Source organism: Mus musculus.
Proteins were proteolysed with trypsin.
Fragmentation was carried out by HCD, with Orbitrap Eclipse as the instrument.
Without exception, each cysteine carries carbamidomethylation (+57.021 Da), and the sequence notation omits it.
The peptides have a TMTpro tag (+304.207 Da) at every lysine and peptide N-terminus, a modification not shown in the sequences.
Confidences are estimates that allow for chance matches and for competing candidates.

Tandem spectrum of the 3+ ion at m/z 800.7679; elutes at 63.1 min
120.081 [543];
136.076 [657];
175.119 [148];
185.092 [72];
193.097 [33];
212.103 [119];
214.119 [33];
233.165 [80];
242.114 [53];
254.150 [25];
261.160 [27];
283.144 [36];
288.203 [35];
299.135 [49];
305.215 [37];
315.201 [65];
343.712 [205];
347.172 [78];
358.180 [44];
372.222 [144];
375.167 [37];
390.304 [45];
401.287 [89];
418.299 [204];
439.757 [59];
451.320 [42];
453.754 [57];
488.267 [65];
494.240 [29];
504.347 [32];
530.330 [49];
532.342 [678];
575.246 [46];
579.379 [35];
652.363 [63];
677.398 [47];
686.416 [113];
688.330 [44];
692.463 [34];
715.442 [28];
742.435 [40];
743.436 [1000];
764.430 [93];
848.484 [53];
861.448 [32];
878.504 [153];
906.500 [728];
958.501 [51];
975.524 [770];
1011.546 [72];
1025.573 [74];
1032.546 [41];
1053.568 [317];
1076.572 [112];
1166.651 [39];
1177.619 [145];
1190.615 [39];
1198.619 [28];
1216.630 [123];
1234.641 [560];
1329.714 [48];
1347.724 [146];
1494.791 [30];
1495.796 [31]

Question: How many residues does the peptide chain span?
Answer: 19 residues in total.

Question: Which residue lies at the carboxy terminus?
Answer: Arginine (R)

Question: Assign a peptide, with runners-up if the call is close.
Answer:
1. LNPGGYFIGTTPNSFELIR | high, 99%

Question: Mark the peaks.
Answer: y1 (175.119), y2 (288.203), y3 (401.287), y4 (530.330), y5 (677.398), y6 (764.430), y8 (975.524), y8^2 (488.267), y9 (1076.572), y10 (1177.619), y11 (1234.641), y12 (1347.724), y13 (1494.791), b1 (418.299), b2 (532.342), b4 (686.416), b5 (743.436), b6 (906.500), b7 (1053.568), b8 (1166.651), y7-NH3 (861.448), y8-NH3 (958.501), y11-H2O (1216.630), y12-H2O (1329.714), a1 (390.304), a2 (504.347), a5 (715.442), a6 (878.504), a7 (1025.573), int(NP) (212.103), int(FI-CO) (233.165), int(FI) (261.160), int(PNS) (299.135), int(PGGY) (375.167), int(PNSFE) (575.246), int(PNSFEL) (688.330), Imm-F (120.081), Imm-Y (136.076), intact tag (305.215), y13 iso1 (1495.796)

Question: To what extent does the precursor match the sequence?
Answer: Theoretical m/z 800.7676; mass error +0.4 ppm.

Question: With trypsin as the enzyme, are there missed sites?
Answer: None present.

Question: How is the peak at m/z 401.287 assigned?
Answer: Ion: y3. m/z: 401.287. Corresponds to the last 3 residues (LIR), charge 1+.

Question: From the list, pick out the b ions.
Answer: b1, b2, b4, b5, b6, b7 and b8.